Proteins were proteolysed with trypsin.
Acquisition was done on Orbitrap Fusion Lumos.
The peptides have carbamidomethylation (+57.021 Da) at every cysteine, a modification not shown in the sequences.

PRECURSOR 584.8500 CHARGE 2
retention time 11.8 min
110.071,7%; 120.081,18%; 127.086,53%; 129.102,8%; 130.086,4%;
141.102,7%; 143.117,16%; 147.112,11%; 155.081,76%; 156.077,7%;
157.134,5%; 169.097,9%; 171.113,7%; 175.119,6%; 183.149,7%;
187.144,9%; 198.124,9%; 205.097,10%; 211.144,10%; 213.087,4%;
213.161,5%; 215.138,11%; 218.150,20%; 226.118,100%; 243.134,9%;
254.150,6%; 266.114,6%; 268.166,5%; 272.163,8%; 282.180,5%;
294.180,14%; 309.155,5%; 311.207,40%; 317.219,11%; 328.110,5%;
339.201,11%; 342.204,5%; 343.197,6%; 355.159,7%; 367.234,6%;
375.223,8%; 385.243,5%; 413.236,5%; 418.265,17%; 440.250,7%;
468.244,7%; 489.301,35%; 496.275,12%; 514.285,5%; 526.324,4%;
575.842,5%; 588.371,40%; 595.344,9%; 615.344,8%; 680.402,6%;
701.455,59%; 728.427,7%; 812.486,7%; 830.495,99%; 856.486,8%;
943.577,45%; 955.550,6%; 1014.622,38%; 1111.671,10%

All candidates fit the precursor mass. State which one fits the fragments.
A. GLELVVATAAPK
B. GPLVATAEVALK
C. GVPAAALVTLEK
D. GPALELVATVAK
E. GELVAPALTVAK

D. Match counts for b and y ions: 4 for A, 6 for B, 3 for C, 16 for D and 5 for E.

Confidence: 99%
Identified fragments: 147.11 y1 | 218.15 y2 | 317.22 y3 | 418.27 y4 | 489.30 y5 | 588.37 y6 | 701.46 y7 | 830.50 y8 | 943.58 y9 | 1014.62 y10 | 1111.67 y11 | 155.08 b2 | 226.12 b3 | 339.20 b4 | 468.24 b5 | 680.40 b7 | 129.10 y1-H2O | 130.09 y1-NH3 | 812.49 y8-H2O | 127.09 a2 | 198.12 a3 | 311.21 a4 | 440.25 a5 | 575.84 precursor-H2O++ | 141.10 int PA-CO | 143.12 int VA-CO | 169.10 int PA | 171.11 int VA | 213.16 int LV | 215.14 int LE-CO | 243.13 int LE | 282.18 int PAL | 342.20 int ELV | 343.20 int ATVA | 385.24 int LVAT | 413.24 int ELVA